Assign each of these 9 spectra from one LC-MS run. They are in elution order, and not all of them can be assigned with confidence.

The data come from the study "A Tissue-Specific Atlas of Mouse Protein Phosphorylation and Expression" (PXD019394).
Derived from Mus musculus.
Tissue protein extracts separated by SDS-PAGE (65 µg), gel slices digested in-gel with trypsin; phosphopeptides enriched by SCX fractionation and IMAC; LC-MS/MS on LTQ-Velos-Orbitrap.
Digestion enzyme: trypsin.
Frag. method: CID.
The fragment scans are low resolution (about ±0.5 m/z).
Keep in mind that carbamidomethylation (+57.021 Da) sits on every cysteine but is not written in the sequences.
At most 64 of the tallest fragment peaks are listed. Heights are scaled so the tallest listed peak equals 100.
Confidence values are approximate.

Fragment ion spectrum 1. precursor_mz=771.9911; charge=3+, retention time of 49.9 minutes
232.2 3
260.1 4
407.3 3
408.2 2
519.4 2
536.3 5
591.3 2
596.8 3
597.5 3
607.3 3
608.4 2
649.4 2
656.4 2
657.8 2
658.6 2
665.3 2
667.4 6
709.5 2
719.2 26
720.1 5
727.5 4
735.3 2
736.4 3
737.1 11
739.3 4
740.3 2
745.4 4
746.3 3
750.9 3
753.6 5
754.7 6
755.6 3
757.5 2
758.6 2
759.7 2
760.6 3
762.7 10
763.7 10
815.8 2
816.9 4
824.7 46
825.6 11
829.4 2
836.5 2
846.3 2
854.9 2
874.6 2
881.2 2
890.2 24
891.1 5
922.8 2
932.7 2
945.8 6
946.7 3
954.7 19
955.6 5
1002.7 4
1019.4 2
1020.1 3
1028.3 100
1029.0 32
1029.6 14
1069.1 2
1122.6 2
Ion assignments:
y5: 607.3
y10++: 596.8
y12++: 719.2
y14++: 824.7
y15++: 890.2
y16++: 954.7
y17++: 1028.3
b2: 260.1
b3: 407.3
b4: 536.3
b5: 667.4
a2: 232.2
Best match: CVFEMPNEN(+0.98)DKLNDM(+15.99)EPSK
Posterior probability: 0.55
Also possible: CVFEMPN(+0.98)ENDKLNDM(+15.99)EPSK, 0.25; CVFEMPNENDKLN(+0.98)DM(+15.99)EPSK, 0.10; none of these, 0.10
Same sequence; the site is what is uncertain.

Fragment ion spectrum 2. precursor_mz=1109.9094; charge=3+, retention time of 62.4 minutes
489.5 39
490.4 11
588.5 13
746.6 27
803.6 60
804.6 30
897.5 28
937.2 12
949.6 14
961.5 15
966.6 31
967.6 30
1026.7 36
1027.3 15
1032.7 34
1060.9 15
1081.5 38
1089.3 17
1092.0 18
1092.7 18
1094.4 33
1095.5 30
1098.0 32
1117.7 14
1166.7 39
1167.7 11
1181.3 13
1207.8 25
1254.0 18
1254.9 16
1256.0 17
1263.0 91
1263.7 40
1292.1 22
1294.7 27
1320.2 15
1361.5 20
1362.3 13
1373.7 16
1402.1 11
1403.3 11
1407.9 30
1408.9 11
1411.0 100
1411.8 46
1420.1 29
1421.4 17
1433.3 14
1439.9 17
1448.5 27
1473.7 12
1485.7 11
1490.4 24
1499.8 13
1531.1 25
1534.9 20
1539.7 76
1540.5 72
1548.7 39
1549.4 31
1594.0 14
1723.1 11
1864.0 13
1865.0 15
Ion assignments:
y5: 489.5
y6: 588.5
y8: 746.6
y9: 803.6
y10: 966.6
y12: 1207.8
y15: 1534.9
y21++: 1081.5
b10: 1166.7
b11: 1294.7
b12: 1407.9
b14: 1594.0
b15: 1723.1
b20++: 1117.7
b22++: 1263.0
b23++: 1292.1
b24++: 1320.2
y10-NH3: 949.6
b27-H2O++: 1439.9
b28-H2O++: 1490.4
b29++ or y29-H2O++: 1548.7
y5 13C: 490.4
y9 13C: 804.6
b10 13C: 1167.7
b12 13C: 1408.9
Best match: ITPTQQQQQIQLDAQ(+0.98)AAQQLQYGGTVGTVGR
Posterior probability: 0.75
Also possible: none of these, 0.25

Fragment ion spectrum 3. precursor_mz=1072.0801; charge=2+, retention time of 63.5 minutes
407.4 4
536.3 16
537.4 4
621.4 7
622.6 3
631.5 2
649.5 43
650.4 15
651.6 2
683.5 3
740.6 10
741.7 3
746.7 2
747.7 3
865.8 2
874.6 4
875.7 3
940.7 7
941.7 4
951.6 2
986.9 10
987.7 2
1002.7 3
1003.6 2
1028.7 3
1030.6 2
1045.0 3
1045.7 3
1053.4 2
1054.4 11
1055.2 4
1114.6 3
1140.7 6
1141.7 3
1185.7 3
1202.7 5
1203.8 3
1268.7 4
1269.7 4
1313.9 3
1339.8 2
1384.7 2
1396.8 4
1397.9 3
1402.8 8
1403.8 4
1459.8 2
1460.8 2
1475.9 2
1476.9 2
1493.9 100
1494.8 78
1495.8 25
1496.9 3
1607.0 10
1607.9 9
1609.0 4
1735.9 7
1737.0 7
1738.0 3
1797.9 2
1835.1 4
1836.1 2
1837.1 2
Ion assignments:
y6: 683.5
y7: 740.6
y9: 940.7
y11: 1140.7
y12: 1268.7
y13: 1339.8
y14: 1396.8
y15: 1493.9
y15++: 747.7
y16: 1607.0
y17: 1735.9
y18: 1835.1
y19++: 986.9
b4: 407.4
b5: 536.3
b6: 649.5
b9: 874.6
b10: 1002.7
b12: 1202.7
b14: 1402.8
b15: 1459.8
y15-H2O: 1475.9
b6-H2O: 631.5
b12-NH3: 1185.7
b14-H2O: 1384.7
a6: 621.4
a11: 1045.7
b5 13C: 537.4
b6 13C: 650.4
y7 13C: 741.7
b9 13C: 875.7
y9 13C: 941.7
b10 13C: 1003.6
y11 13C: 1141.7
b12 13C: 1203.8
y12 13C: 1269.7
y14 13C: 1397.9
b14 13C: 1403.8
b15 13C: 1460.8
y15 13C: 1494.8
y16 13C: 1607.9
y17 13C: 1737.0
y18 13C: 1836.1
Best match: GIHVEIPGAQAESLGPLQVAR via the M+1 peak
Posterior probability: 0.90

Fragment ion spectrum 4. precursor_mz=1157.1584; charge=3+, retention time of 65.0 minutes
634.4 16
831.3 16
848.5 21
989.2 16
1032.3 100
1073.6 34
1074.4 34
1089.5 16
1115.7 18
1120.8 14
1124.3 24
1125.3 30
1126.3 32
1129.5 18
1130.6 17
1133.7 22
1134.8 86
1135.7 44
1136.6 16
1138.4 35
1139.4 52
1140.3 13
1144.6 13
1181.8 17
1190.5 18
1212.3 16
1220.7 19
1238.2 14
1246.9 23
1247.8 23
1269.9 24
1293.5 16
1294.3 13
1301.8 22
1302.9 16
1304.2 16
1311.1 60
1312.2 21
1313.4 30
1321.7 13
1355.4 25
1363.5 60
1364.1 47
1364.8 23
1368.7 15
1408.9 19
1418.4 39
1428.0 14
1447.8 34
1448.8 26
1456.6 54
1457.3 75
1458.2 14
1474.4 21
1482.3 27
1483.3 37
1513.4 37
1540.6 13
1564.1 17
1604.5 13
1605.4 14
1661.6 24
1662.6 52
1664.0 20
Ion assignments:
y5: 634.4
y7: 848.5
y9: 1089.5
y20++: 1138.4
y21++: 1212.3
y22++: 1269.9
y23++: 1313.4
y24++: 1363.5
y25++: 1456.6
y26++: 1513.4
y27++: 1564.1
b11: 1321.7
b21++: 1190.5
b22++: 1246.9
b23++: 1311.1
b24++: 1368.7
b25++: 1418.4
b27++: 1540.6
b28++: 1604.5
y23-H2O++: 1304.2
b22-H2O++: 1238.2
b29++ or b15-H2O: 1661.6
Best match: DNLTLWTSDM(+15.99)QGDGEEQN(+0.98)KEALQDVEDENQ via the M+1 peak
Posterior probability: 0.85
Also possible: none of these, 0.15

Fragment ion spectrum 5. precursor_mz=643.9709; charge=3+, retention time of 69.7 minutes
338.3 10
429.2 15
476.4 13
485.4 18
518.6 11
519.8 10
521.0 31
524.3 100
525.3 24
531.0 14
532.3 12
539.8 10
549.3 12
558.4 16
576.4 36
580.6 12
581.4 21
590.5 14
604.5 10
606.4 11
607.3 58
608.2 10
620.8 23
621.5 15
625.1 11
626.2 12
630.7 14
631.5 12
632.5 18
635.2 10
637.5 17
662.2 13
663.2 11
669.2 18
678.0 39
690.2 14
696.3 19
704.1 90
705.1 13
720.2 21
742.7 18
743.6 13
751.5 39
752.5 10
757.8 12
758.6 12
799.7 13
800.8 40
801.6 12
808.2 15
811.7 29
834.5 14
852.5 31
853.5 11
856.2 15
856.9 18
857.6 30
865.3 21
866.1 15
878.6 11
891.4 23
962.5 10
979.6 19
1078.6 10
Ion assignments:
y2: 338.3
y4: 524.3
y5: 637.5
y7: 852.5
y8++: 476.4
y11++: 678.0
y13++: 808.2
b5: 576.4
b8: 979.6
b9: 1078.6
b9++: 539.8
b10++: 590.5
b12++: 704.1
b15++: 878.6
b5-H2O: 558.4
y6 or y12++: 751.5
y4 13C: 525.3
y7 13C: 853.5
Best match: SLDLFNCEVTNLN(+0.98)AYR
Posterior probability: 0.98

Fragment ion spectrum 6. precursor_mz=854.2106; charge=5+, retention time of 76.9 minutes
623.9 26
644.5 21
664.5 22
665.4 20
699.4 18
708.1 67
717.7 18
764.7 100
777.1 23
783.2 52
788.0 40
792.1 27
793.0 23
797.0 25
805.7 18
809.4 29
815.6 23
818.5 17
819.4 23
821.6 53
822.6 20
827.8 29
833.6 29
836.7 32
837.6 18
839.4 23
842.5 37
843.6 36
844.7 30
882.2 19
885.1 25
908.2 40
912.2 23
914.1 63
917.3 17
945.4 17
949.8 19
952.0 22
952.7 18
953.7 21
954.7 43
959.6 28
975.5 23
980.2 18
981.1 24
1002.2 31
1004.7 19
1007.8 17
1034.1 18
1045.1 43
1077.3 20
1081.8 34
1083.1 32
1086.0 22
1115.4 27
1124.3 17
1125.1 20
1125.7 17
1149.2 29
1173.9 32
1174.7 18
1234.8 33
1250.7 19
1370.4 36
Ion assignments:
y15++: 821.6
b7: 809.4
b20++: 1083.1
b25++: 1370.4
Best match: IHFISPNIYCCGAGTAADTDMTTQLISSN(+0.98)LELHSLTTGR
Posterior probability: 0.20
Also possible: IHFISPN(+0.98)IYCCGAGTAADTDMTTQLISSNLELHSLTTGR, 0.10; IHFISPNIYCCGAGTAADTDMTTQ(+0.98)LISSNLELHSLTTGR, 0.05; none of these, 0.65
Same sequence; the site is what is uncertain.

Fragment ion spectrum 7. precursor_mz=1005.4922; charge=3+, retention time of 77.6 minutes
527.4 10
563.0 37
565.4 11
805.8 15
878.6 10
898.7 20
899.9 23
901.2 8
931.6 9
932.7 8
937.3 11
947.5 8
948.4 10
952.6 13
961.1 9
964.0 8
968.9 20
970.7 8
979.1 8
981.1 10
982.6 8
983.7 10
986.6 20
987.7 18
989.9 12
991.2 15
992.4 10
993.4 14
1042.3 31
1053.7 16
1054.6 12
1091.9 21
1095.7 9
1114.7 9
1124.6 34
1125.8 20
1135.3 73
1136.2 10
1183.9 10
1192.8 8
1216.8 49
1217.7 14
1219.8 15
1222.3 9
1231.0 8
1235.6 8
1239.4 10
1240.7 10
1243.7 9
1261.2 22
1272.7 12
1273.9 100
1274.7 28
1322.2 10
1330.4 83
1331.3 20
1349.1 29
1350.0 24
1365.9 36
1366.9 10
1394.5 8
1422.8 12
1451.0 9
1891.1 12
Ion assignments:
y9: 1053.7
y9++: 527.4
y10: 1124.6
y10++: 563.0
y11: 1239.4
y16++: 968.9
y17++: 1042.3
y18++: 1091.9
y19++: 1135.3
y20++: 1216.8
y22++: 1330.4
y23++: 1365.9
y24++: 1422.8
b9: 931.6
b16: 1891.1
b6-NH3: 565.4
y14++ or y20-H2O+++: 805.8
y21++ or b22++: 1273.9
y9 13C: 1054.6
y10 13C: 1125.8
Best match: LGLALNYSVFYYEIQ(+0.98)N(+0.98)APEQACHLAK
Posterior probability: 0.50
Also possible: LGLALNYSVFYYEIQN(+0.98)APEQ(+0.98)ACHLAK, 0.25; LGLALNYSVFYYEIQ(+0.98)NAPEQ(+0.98)ACHLAK, 0.10; none of these, 0.15
Same sequence; the site is what is uncertain.

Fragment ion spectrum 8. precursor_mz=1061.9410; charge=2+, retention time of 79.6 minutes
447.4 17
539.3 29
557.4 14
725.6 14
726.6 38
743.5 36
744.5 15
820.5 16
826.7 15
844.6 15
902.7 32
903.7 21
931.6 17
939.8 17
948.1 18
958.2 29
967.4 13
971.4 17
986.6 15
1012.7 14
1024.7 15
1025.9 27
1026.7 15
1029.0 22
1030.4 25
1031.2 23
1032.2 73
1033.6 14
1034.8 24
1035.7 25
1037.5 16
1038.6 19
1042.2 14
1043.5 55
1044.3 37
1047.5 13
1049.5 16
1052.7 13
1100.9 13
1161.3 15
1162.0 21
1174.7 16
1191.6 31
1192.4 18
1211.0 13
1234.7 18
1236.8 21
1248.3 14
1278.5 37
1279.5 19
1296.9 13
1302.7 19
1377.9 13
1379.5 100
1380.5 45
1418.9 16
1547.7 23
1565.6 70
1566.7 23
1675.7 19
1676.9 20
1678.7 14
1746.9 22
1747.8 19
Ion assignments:
y5: 447.4
y8: 820.5
y11: 1191.6
y12: 1278.5
y13: 1379.5
y14: 1565.6
y15: 1678.7
b5: 557.4
b6: 743.5
b7: 844.6
b8: 931.6
b10: 1174.7
b11: 1302.7
b14: 1675.7
b15: 1746.9
y14-H2O: 1547.7
b5-H2O: 539.3
b6-H2O: 725.6
b6-NH3: 726.6
b7-H2O: 826.7
p-H2O++: 1052.7
b6 13C: 744.5
y11 13C: 1192.4
y12 13C: 1279.5
y13 13C: 1380.5
y14 13C: 1566.7
b14 13C: 1676.9
b15 13C: 1747.8
Best match: DNLTLWTSDQQDEEAGEGN via the M+1 peak
Posterior probability: 0.80
Also possible: none of these, 0.20

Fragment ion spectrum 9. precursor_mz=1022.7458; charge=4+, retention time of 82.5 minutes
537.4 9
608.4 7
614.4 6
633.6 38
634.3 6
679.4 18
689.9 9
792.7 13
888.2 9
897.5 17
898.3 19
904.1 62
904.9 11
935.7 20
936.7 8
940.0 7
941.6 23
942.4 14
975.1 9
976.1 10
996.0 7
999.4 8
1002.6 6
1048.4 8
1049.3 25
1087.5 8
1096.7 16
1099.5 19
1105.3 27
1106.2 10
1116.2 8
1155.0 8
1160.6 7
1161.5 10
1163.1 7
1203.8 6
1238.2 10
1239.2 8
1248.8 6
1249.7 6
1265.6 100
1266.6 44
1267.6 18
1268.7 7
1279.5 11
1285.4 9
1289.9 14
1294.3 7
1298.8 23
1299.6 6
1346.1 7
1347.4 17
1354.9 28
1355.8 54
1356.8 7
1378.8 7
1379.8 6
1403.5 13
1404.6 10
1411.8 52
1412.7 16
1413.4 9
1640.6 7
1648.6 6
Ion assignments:
y4: 537.4
y5: 608.4
y6: 679.4
y7: 792.7
y11: 1265.6
y11++: 633.6
y12: 1378.8
y12++: 689.9
y22++: 1249.7
y35+++: 1285.4
b9: 935.7
b18++: 975.1
b20++: 1105.3
b24++: 1298.8
b26++: 1411.8
b30++: 1648.6
b24-H2O++: 1289.9
b9 13C: 936.7
y11 13C: 1266.6
y12 13C: 1379.8
Best match: AYSGSQIDILIDQGKDDEFLSN(+0.98)GQLLPDNFIAACTEK via the M+1 peak
Posterior probability: 0.80
Also possible: none of these, 0.20